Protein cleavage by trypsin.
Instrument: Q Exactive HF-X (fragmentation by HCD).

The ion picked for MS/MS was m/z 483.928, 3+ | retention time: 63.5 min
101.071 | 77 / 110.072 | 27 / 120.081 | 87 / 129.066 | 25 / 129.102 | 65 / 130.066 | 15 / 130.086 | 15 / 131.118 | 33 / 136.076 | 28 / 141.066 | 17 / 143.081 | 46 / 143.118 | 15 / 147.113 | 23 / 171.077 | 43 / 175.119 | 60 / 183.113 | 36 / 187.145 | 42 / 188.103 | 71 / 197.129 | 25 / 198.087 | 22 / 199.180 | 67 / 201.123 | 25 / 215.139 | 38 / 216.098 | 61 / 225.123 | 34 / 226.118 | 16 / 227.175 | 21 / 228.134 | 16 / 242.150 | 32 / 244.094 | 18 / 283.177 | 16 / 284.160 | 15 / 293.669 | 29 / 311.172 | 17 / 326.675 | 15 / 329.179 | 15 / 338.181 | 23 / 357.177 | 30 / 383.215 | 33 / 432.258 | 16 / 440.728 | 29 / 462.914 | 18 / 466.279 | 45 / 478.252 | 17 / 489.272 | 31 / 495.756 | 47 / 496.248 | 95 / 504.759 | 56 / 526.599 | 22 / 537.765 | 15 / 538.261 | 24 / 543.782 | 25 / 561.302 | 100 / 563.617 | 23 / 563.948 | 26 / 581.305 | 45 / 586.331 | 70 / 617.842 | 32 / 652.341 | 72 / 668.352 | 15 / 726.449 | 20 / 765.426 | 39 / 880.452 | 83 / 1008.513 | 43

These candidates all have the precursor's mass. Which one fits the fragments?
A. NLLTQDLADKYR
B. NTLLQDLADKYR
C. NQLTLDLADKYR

Candidate B: NTLLQDLADKYR. The b and y ion matches total 13 for A, 16 for B and 10 for C.

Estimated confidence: confident, 99%
Fragment annotation: 561.302 y9²⁺ | 496.248 y8-NH3²⁺ | 880.452 y7 | 101.071 Imm-Q | 652.341 y5 | 188.103 a2 | 199.180 int. LL-CO | 216.098 b2 | 175.119 y1 | 504.759 y8²⁺ | 495.756 y8-H2O²⁺ | 466.279 y3 | 581.305 y4 | 1008.513 y8 | 187.145 int. TL-CO | 765.426 y6 | 215.139 int. TL | 383.215 y6²⁺ | 242.150 int. LQ | 617.842 y10²⁺ | 357.177 int. LQD | 440.728 y7²⁺ | 136.076 Imm-Y | 197.129 int. TL-H2O | 338.181 y2 | 198.087 b2-H2O | 227.175 int. LL | 244.094 int. QD | 478.252 prec-NH3³⁺ | 311.172 b3-H2O | 326.675 y5²⁺ | 329.179 b3